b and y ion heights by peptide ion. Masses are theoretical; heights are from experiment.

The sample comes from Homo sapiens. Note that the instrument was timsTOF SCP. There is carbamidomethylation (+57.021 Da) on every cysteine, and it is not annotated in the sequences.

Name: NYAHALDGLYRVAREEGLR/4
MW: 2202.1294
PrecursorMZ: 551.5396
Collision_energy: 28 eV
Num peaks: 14
278.114 483 b2+
345.224 835 y3+
349.151 565 b3+
380.209 679 y6++
415.728 508 y7++
465.262 679 y8++
474.267 999 y4+
486.210 500 b4+
603.310 377 y5+
637.817 606 b11++
709.897 246 y12++
759.411 516 y6+
823.952 467 y14++
859.471 770 y15++

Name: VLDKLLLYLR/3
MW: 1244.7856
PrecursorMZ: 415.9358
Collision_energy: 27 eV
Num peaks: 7
288.203 999 y2+
451.266 933 y3+
564.350 702 y4+
677.434 977 y5+
682.450 670 b6+
790.519 867 y6+
1033.641 593 y8+

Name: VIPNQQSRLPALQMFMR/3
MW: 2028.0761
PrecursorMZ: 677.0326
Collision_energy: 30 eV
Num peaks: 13
213.160 770 b2+
310.213 770 b3+
453.228 312 y3+
584.268 916 y4+
675.363 541 y11++
712.327 479 y5+
739.392 708 y12++
803.421 770 y13++
825.411 635 y6+
860.443 541 y14++
896.448 291 y7+
908.969 999 y15++
993.501 187 y8+

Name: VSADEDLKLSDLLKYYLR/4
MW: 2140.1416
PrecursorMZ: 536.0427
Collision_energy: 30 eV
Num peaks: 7
258.145 675 b3+
288.203 999 y2+
371.716 607 y5++
451.266 391 y3+
614.330 770 y4+
742.425 621 y5+
855.509 607 y6+

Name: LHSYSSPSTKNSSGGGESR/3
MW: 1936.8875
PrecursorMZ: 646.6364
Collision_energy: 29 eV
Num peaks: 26
251.150 710 b2+
262.151 252 y2+
338.158 370 b6++
338.182 496 b3+
448.215 303 y4+
480.725 385 b9++
489.734 755 y10++
505.237 340 y5+
544.772 89 b10++
562.258 303 y6+
583.773 836 y12++
588.278 533 b5+
601.794 392 b11++
632.300 659 y13++
645.310 311 b12++
649.290 392 y7+
675.310 81 b6+
675.816 481 y14++
717.336 999 b14++
719.332 740 y15++
736.322 185 y8+
800.864 511 y16++
844.380 799 y17++
850.365 222 y9+
912.909 215 y18++
978.460 474 y10+

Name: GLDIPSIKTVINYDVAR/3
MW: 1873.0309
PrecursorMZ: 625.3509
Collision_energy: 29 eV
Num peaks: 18
246.156 351 y2+
286.140 999 b3+
345.224 333 y3+
399.224 148 b4+
460.251 321 y4+
589.830 345 y10++
623.315 154 y5+
626.369 345 b12++
689.888 314 y12++
696.393 598 b7+
737.358 160 y6+
738.414 660 y13++
850.442 222 y7+
850.467 123 b16++
852.470 407 y15++
925.535 296 b9+
949.510 481 y8+
1050.558 259 y9+